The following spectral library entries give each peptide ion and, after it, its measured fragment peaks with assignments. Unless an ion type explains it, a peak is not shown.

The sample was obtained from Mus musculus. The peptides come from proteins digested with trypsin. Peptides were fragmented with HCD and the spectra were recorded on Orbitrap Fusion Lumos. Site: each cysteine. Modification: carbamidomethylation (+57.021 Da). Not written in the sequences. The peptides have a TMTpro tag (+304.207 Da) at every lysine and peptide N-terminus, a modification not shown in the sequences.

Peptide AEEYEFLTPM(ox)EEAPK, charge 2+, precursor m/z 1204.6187
259.093	7	EE internal
305.215	19	cleaved tag
376.252	19	b1
451.321	32	y1
505.296	24	b2
548.373	100	y2
619.411	20	y3
634.335	38	b3
748.459	9	y4
769.407	11	a4
797.402	19	b4
898.453	7	a5
926.446	55	b5
1057.587	22	y7-CH4SO
1073.516	44	b6
1121.578	7	y7
1186.605	16	b7
ID confidence: almost certain, 99%